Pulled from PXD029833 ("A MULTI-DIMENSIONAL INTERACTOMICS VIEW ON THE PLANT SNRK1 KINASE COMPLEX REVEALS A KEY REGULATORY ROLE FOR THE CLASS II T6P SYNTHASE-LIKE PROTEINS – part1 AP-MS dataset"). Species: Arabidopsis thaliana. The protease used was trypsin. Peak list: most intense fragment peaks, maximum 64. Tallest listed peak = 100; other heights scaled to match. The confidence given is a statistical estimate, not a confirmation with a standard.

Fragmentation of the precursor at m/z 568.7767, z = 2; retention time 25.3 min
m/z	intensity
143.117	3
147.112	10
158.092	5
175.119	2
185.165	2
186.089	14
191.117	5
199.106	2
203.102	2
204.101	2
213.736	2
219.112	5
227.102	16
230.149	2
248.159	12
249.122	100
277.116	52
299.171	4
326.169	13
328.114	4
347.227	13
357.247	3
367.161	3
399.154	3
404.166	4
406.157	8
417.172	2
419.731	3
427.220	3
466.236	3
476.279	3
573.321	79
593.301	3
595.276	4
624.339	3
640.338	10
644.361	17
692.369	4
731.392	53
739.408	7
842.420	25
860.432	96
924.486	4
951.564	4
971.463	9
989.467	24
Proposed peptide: FEESAPEVTK (confidence 99%)
Modifications: none | Chemical formula: C50H77N11O19 | Theoretical neutral mass: 1135.5397 Da | Error: -0.8 ppm | Intensity explained: 83% | Backbone bonds with an ion: 8 of 9 | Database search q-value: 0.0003
Assignments: a2+ (249.122) | y8+ (860.432) | y5+ (573.321) | y7+ (731.392) | b2+ (277.116) | y8-H2O+ (842.420) | y9+ (989.467) | y6+ (644.361) | int(PE) (227.102) | int(PEV) (326.169) | y3+ (347.227) | y2+ (248.159) | y1+ (147.112) | y9-H2O+ (971.463) | b3+ (406.157) | int(PEVT) (427.220) | int(PE-CO) (199.106) | y2-H2O+ (230.149)